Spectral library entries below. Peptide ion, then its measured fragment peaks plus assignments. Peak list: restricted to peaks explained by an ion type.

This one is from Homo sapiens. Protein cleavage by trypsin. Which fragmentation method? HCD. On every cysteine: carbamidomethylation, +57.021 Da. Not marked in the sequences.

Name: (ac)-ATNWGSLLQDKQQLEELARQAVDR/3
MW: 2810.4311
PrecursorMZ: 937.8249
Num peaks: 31
101.071 13 imm(Q)
114.055 12 b1
159.091 40 imm(W)
175.119 100 y1
197.092 24 b2-H2O
198.087 21 internal TN-H2O
215.102 36 b2
216.097 49 internal TN
311.135 69 b3-H2O
329.145 94 b3
487.229 18 a4
515.225 31 b4
529.292 11 y9 2+
572.243 18 b5
641.263 13 b6-H2O
754.346 11 b7-H2O
778.411 11 y13 2+
828.439 23 y21 3+
842.460 30 y14 2+
866.451 16 y22 3+
899.972 15 y15 2+
900.133 19 y23 3+
900.472 52 y23 3+ isotope
932.149 42 p-NH3 3+
964.001 31 y16 2+
1020.545 35 y17 2+
1077.088 19 y18 2+
1120.602 25 y19 2+
1149.115 81 y20 2+
1242.160 18 y21 2+
1242.652 33 y21 2+ isotope
Estimated confidence: 99%

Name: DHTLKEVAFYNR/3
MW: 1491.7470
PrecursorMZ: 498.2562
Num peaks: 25
102.055 16 imm(E)
110.072 23 imm(H)
120.081 38 imm(F)
136.076 18 imm(Y)
175.119 14 y1
187.144 12 internal TL-CO
215.139 9 internal TL
225.098 13 a2
253.093 61 b2
272.136 8 y2-NH3
289.161 11 y2
336.130 14 b3-H2O
353.680 12 b6-H2O 2+
354.140 16 b3
362.684 9 b6 2+
412.220 13 b7 2+
452.225 52 y3
467.226 12 b4
492.253 9 p-H2O 3+
599.293 85 y4
670.330 100 y5
706.353 13 b6-H2O
724.357 11 b6
769.397 26 y6
898.441 16 y7
Estimated confidence: 99%

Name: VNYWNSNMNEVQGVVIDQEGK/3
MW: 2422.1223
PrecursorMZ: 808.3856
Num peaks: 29
129.103 13 y1-H2O
136.076 6 imm(Y)
159.092 5 imm(W)
199.145 4 internal VV
204.135 19 y2
214.119 29 b2
228.135 12 internal VQ
244.094 13 internal NE
285.157 15 internal VQG
315.167 7 y3-H2O
333.175 11 y3
377.184 24 b3
444.209 11 y4-NH3
461.236 18 y4
464.195 5 internal NYW
535.267 11 a4
563.261 12 b4
576.267 56 y5
677.302 15 b5
689.350 71 y6
788.417 100 y7
887.491 17 y8
944.506 82 y9
992.387 4 b8-NH3
1054.558 6 y10-H2O
1055.539 37 y10-NH3
1072.557 21 y10
1235.485 6 b10-NH3
1252.510 18 b10
Estimated confidence: 99%

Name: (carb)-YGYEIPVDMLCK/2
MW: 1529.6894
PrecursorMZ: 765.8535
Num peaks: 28
129.102 5 y1-H2O
136.076 79 imm(Y)
147.113 7 y1
169.134 8 internal PV-CO
179.082 30 a1
193.097 18 internal GY-CO
197.129 5 internal PV
207.077 17 b1
221.092 21 internal GY
264.098 41 b2
274.122 6 internal LC
293.114 21 internal YE
307.144 30 y2
312.156 33 internal PVD
350.135 21 internal GYE
360.159 4 internal DML
399.166 21 a3
420.227 17 y3
427.161 27 b3
443.196 24 internal PVDM
551.268 14 y4
556.205 10 b4
556.280 16 internal PVDML
666.295 22 y5
716.310 7 internal PVDMLC
862.417 100 y7
975.500 16 y8
1104.544 8 y9
Estimated confidence: 99%